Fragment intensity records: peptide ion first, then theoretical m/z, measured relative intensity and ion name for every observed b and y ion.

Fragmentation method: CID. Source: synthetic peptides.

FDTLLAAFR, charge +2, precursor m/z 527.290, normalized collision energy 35
(464.262, 100%) (y4)
(577.346, 90%) (y5)
(791.477, 49%) (y7)
(590.318, 43%) (b5)
(393.224, 43%) (y3)
(322.187, 27%) (y2)
(661.356, 27%) (b6)
(477.234, 22%) (b4)
(690.430, 21%) (y6)
(263.103, 21%) (b2)
(732.393, 17%) (b7)
(364.150, 16%) (b3)
(879.461, 5%) (b8)
(396.242, 5%) (y7²⁺)
(906.504, 3%) (y8)
(175.119, 3%) (y1)
(345.719, 1%) (y6²⁺)
(289.176, 1%) (y5²⁺)
(453.756, 1%) (y8²⁺)
(232.634, 1%) (y4²⁺)

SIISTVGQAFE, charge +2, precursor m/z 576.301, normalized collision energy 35
(551.246, 100%) (y5)
(601.356, 42%) (b6)
(838.394, 36%) (y8)
(650.314, 28%) (y6)
(1004.541, 20%) (b10)
(857.473, 19%) (b9)
(751.362, 19%) (y7)
(502.287, 18%) (b5)
(314.207, 15%) (b3)
(366.166, 14%) (y3)
(786.436, 13%) (b8)
(295.129, 13%) (y2)
(401.239, 10%) (b4)
(494.225, 7%) (y4)
(201.123, 7%) (b2)
(951.478, 2%) (y9)
(658.377, 2%) (b7)
(1064.562, 1%) (y10)

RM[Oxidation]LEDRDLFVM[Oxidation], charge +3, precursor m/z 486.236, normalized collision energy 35
(646.327, 100%) (b10²⁺)
(412.190, 63%) (y3)
(398.705, 48%) (y6²⁺)
(596.793, 39%) (b9²⁺)
(661.297, 19%) (b5)
(166.053, 14%) (y1)
(577.282, 13%) (y9²⁺)
(331.152, 10%) (b5²⁺)
(265.122, 9%) (y2)
(796.402, 8%) (y6)
(523.258, 6%) (b8²⁺)
(466.716, 2%) (b7²⁺)
(304.144, 1%) (b2)
(520.740, 1%) (y8²⁺)
(456.218, 1%) (y7²⁺)
(409.203, 1%) (b6²⁺)
(546.270, 1%) (b4)
(525.274, 1%) (y4)
(640.301, 1%) (y5)
(209.118, 1%) (b3²⁺)
(417.228, 1%) (b3)
(911.429, 1%) (y7)
(817.398, 1%) (b6)
(1040.472, 1%) (y8)
(1153.556, 1%) (y9)

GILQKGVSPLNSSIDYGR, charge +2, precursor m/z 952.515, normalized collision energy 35
(1364.680, 100%) (y13)
(1208.591, 80%) (y11)
(1121.559, 66%) (y10)
(395.204, 31%) (y3)
(1509.827, 31%) (b15)
(746.891, 27%) (y14²⁺)
(867.463, 24%) (y16²⁺)
(696.440, 23%) (b7)
(783.472, 20%) (b8)
(1492.775, 16%) (y14)
(1307.659, 16%) (y12)
(911.422, 13%) (y8)
(797.379, 10%) (y7)
(510.231, 7%) (y4)
(710.347, 7%) (y6)
(810.921, 7%) (y15²⁺)
(597.372, 6%) (b6)
(412.255, 5%) (b4)
(1107.652, 5%) (b11)
(1394.800, 4%) (b14)
(993.609, 4%) (b10)
(540.350, 3%) (b5)
(1024.506, 3%) (y9)
(1194.684, 3%) (b12)
(924.005, 3%) (y17²⁺)
(1672.891, 3%) (b16)
(623.315, 3%) (y5)
(880.525, 2%) (b9)
(1281.716, 2%) (b13)
(284.197, 2%) (b3)
(1729.912, 2%) (b17)
(755.417, 2%) (b15²⁺)
(1620.834, 1%) (y15)
(440.766, 1%) (b9²⁺)
(654.333, 1%) (y12²⁺)
(865.460, 1%) (b17²⁺)
(641.362, 1%) (b13²⁺)
(561.283, 1%) (y10²⁺)
(554.330, 1%) (b11²⁺)
(497.308, 1%) (b10²⁺)
(1733.918, 1%) (y16)
(682.844, 1%) (y13²⁺)

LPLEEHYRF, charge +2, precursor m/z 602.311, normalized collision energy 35
(545.769, 100%) (y8²⁺)
(519.772, 21%) (b8²⁺)
(880.395, 16%) (y6)
(497.243, 15%) (y7²⁺)
(751.352, 13%) (y5)
(993.479, 13%) (y7)
(622.310, 13%) (y4)
(485.251, 10%) (y3)
(719.372, 5%) (b6)
(322.187, 5%) (y2)
(582.313, 4%) (b5)
(453.271, 4%) (b4)
(211.144, 4%) (b2)
(882.436, 3%) (b7)
(1090.532, 2%) (y8)
(440.701, 2%) (y6²⁺)
(324.228, 1%) (b3)
(376.180, 1%) (y5²⁺)
(311.658, 1%) (y4²⁺)
(1038.537, 1%) (b8)
(360.190, 1%) (b6²⁺)

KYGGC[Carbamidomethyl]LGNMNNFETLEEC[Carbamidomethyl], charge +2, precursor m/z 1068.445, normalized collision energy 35
(979.425, 100%) (b17²⁺)
(1485.625, 72%) (b13)
(1699.757, 71%) (b15)
(1356.582, 44%) (b12)
(1828.799, 43%) (b16)
(981.428, 38%) (b9)
(1586.673, 35%) (b14)
(850.382, 27%) (b15²⁺)
(850.388, 27%) (b8)
(1209.514, 27%) (b11)
(651.265, 24%) (y5)
(1095.471, 22%) (b10)
(679.323, 22%) (b6)
(914.903, 18%) (b16²⁺)
(927.376, 15%) (y7)
(780.308, 14%) (y6)
(1041.419, 14%) (y8)
(1457.567, 13%) (y12)
(437.134, 12%) (y3)
(550.218, 12%) (y4)
(1155.462, 12%) (y9)
(736.345, 10%) (b7)
(1570.651, 9%) (y13)
(566.239, 7%) (b5)
(1286.503, 7%) (y10)
(1400.546, 6%) (y11)
(1844.725, 6%) (y16)
(793.840, 4%) (b14²⁺)
(308.091, 4%) (y2)
(1957.842, 3%) (b17)
(1730.682, 3%) (y14)
(678.795, 2%) (b12²⁺)
(1787.703, 2%) (y15)
(406.208, 2%) (b4)
(743.316, 1%) (b13²⁺)
(605.261, 1%) (b11²⁺)
(548.239, 1%) (b10²⁺)
(349.187, 1%) (b3)
(491.218, 1%) (b9²⁺)

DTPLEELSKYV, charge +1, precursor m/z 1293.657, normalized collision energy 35
(1176.578, 100%) (b10)
(885.420, 32%) (b8)
(1178.630, 30%) (y10)
(867.446, 28%) (y7)
(798.388, 24%) (b7)
(1077.583, 16%) (y9)
(1013.515, 13%) (b9)
(685.304, 8%) (b6)
(738.403, 5%) (y6)
(496.277, 3%) (y4)
(609.361, 3%) (y5)
(556.261, 2%) (b5)
(409.245, 1%) (y3)
(427.219, 1%) (b4)
(980.530, 1%) (y8)

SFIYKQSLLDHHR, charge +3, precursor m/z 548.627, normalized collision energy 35
(705.386, 100%) (y11²⁺)
(648.844, 75%) (y10²⁺)
(235.108, 20%) (b2)
(564.264, 20%) (y4)
(449.237, 19%) (y3)
(567.312, 17%) (y9²⁺)
(677.348, 16%) (y5)
(735.380, 15%) (b12²⁺)
(225.122, 12%) (y3²⁺)
(312.178, 11%) (y2)
(503.265, 11%) (y8²⁺)
(348.192, 10%) (b3)
(175.119, 9%) (y1)
(967.525, 7%) (b8)
(484.266, 6%) (b8²⁺)
(511.255, 6%) (b4)
(854.441, 5%) (b7)
(1195.636, 5%) (b10)
(439.236, 5%) (y7²⁺)
(877.464, 4%) (y7)
(666.851, 4%) (b11²⁺)
(339.178, 3%) (y5²⁺)
(427.724, 3%) (b7²⁺)
(282.635, 3%) (y4²⁺)
(384.208, 2%) (b6²⁺)
(790.432, 2%) (y6)
(598.322, 2%) (b10²⁺)
(395.720, 2%) (y6²⁺)
(1005.522, 2%) (y8)
(778.920, 1%) (y12²⁺)
(1080.609, 1%) (b9)
(767.409, 1%) (b6)
(1332.695, 1%) (b11)
(320.179, 1%) (b5²⁺)
(1133.617, 1%) (y9)
(156.593, 1%) (y2²⁺)

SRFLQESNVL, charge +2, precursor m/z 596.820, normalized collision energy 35
(531.272, 100%) (b9²⁺)
(481.738, 10%) (b8²⁺)
(632.352, 6%) (b5)
(962.469, 6%) (b8)
(561.288, 4%) (y5)
(761.394, 4%) (b6)
(504.293, 4%) (b4)
(689.346, 2%) (y6)
(1061.537, 2%) (b9)
(848.426, 2%) (b7)
(432.245, 2%) (y4)
(553.304, 2%) (y9²⁺)
(949.499, 2%) (y8)
(231.170, 1%) (y2)
(244.140, 1%) (b2)
(391.209, 1%) (b3)
(345.213, 1%) (y3)
(802.430, 1%) (y7)
(424.717, 1%) (b7²⁺)
(381.201, 1%) (b6²⁺)
(1105.600, 1%) (y9)

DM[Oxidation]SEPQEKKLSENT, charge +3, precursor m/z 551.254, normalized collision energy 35
(695.346, 100%) (y12²⁺)
(587.309, 14%) (y10²⁺)
(766.849, 12%) (b13²⁺)
(263.070, 9%) (b2)
(651.830, 7%) (y11²⁺)
(479.144, 3%) (b4)
(709.827, 3%) (b12²⁺)
(545.248, 2%) (b9²⁺)
(645.306, 1%) (b11²⁺)
(768.864, 1%) (y13²⁺)
(350.102, 1%) (b3)
(410.232, 1%) (y7²⁺)
(601.790, 1%) (b10²⁺)
(704.256, 1%) (b6)
(474.753, 1%) (y8²⁺)
(450.183, 1%) (y4)
(691.362, 1%) (y6)
(234.108, 1%) (y2)
(538.783, 1%) (y9²⁺)
(819.457, 1%) (y7)
(481.200, 1%) (b8²⁺)
(833.298, 1%) (b7)
(948.500, 1%) (y8)
(363.151, 1%) (y3)
(563.267, 1%) (y5)
(1173.611, 1%) (y10)
(961.393, 1%) (b8)
(346.185, 1%) (y6²⁺)
(1202.572, 1%) (b10)
(1089.488, 1%) (b9)
(1076.558, 1%) (y9)